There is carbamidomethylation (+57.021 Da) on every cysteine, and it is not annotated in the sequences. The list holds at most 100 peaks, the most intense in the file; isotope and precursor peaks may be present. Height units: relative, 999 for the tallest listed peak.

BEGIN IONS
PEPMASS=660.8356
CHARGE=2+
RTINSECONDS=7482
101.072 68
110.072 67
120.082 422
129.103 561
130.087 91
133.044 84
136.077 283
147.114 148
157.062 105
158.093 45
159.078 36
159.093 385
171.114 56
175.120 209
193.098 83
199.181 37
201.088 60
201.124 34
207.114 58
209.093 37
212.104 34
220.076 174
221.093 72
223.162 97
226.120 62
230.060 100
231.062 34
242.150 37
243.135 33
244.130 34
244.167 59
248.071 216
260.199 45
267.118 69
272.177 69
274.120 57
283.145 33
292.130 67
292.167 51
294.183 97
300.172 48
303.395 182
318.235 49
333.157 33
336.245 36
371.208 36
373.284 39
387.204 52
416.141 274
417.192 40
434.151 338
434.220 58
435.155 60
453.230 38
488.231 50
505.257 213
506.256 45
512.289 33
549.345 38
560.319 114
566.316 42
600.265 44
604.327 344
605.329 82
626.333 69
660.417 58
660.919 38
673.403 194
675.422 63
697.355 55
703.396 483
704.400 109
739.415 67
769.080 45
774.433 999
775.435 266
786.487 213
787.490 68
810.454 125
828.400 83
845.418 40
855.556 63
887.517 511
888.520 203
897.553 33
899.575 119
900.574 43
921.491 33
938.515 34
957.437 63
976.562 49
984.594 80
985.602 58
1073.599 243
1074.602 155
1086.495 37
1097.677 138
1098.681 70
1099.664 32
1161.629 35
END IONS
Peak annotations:
ion	m/z
y7	774.43
y8	887.52
y6	703.40
immonium W	159.09
y5	604.33
b3	434.15
b3-H2O	416.14
y7+i	775.44
y9	1073.60
b2	248.07
y4	505.26
y1	175.12
y8+i	888.52
a2	220.08
y9+i	1074.60
y6+i	704.40
b2-H2O	230.06
a1	133.04
y5+i	605.33
int WL-CO	272.18
immonium Q	101.07
b3+i	435.16
y3	434.22
int SW	274.12
int AV	171.11
int SWL	387.20
y4-NH3	488.23
int WL	300.17
y1-NH3	158.09
y4+i	506.26
b5-H2O	600.27
y3-NH3	417.19
int WLA	371.21
b2-H2O+i	231.06
Peptide call: CSWLAVVAMQR
Certainty: high, 99%
Other possibilities: nothing close
Modifications: only the fixed ones | Calculated mass: 1319.6478 Da | Mass error: +6.7 ppm | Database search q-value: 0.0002 | Organism: Drosophila melanogaster | Precursor neutral mass: 1319.657 Da | Order not shown by the fragments: C1-S2, M9-Q10
Probable co-eluting peptide: GYAELLISNAIR [z=2] - b2 221.09, b3 292.13, y5 560.32, y6 673.40, y7 786.49, y8 899.58

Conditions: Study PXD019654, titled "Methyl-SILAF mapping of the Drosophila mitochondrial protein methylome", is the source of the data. Origin (species): Drosophila melanogaster. Peptides were generated by digestion with trypsin. The fragmentation method was HCD.